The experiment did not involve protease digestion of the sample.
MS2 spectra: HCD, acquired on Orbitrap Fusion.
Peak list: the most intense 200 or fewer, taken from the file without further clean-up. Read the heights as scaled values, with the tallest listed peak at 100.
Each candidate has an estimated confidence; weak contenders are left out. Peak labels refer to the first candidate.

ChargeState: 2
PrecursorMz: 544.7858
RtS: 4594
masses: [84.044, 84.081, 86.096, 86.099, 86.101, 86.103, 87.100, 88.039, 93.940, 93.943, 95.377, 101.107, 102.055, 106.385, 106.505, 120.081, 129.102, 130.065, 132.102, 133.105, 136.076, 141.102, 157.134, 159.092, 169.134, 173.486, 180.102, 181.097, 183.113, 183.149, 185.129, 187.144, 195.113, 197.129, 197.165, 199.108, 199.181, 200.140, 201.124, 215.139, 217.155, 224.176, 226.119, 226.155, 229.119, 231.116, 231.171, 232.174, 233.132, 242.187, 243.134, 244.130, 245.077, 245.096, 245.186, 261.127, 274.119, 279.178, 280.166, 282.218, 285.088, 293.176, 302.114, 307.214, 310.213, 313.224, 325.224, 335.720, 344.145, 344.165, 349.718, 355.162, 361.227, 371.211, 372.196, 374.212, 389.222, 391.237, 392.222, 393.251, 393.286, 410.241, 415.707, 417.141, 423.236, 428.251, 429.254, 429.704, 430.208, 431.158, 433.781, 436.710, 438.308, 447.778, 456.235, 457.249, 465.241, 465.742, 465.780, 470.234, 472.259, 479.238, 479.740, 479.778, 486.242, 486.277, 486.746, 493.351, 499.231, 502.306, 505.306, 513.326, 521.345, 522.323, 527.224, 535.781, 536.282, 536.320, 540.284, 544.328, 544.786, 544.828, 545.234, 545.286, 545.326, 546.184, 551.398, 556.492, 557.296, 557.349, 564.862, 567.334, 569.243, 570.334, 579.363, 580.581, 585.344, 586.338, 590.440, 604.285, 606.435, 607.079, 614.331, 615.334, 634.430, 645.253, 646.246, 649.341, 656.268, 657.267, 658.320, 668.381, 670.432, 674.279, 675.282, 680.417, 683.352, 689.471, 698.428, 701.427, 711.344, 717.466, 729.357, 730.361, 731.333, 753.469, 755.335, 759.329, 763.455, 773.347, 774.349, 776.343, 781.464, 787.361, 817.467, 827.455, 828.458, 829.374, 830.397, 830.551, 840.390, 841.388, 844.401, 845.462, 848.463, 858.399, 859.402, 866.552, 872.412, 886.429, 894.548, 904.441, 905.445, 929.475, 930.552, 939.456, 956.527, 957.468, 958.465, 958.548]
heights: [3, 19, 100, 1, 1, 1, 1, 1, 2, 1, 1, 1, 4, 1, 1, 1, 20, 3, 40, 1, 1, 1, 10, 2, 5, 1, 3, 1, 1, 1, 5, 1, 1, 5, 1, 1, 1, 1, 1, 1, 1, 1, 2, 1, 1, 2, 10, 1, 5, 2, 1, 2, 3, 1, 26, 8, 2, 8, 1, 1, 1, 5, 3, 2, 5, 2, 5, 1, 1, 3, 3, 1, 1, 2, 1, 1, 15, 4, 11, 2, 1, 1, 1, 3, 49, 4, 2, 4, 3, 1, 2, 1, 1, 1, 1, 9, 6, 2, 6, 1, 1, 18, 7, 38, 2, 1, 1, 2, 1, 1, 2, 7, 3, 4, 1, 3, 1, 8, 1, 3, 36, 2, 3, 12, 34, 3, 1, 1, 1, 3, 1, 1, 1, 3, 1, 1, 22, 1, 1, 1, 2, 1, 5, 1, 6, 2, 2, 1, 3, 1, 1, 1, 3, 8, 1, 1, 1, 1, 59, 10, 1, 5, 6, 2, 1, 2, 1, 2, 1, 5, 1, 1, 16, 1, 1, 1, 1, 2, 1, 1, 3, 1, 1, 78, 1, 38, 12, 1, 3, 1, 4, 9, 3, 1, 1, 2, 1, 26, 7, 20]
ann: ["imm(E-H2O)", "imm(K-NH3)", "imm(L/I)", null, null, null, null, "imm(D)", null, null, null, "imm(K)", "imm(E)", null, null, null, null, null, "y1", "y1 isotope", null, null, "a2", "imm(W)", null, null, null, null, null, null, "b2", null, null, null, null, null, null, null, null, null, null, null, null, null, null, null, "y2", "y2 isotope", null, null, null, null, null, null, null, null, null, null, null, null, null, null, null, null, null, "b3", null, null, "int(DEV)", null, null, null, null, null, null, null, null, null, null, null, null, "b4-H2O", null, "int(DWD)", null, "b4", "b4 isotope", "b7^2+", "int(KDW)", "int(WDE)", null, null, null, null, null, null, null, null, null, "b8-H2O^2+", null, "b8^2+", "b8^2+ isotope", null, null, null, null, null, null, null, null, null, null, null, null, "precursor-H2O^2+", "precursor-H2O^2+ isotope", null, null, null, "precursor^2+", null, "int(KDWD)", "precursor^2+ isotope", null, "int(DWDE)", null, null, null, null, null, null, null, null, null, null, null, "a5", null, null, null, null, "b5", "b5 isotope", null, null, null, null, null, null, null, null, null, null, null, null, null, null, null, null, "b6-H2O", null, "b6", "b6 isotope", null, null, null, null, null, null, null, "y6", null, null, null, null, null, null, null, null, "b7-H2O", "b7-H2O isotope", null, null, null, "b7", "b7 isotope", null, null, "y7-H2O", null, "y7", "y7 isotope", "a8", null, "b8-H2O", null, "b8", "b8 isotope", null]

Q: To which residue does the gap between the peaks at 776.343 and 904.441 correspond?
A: The difference is 128.098, which corresponds to lysine (K), residue mass 128.095.

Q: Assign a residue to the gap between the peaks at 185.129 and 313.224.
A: The separation is 128.095, consistent with lysine (K) at residue mass 128.095.

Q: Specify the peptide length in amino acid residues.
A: A total of 9 residues.

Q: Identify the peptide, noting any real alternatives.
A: ALKDWDEVL
Match probability: 0.99
Alternative assignments: none

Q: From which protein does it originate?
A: snRNA-activating protein complex subunit 1 (SNAPC1, Q16533), residues 100 to 108.

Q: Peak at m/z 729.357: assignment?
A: mz=729.357; ion=b6; description=the first 6 residues (ALKDWD), charge 1+

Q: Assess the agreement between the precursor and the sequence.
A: The calculated m/z equals 544.7848; accordingly, the error equals +1.9 ppm.

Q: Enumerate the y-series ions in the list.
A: y1, y2, y6 and y7.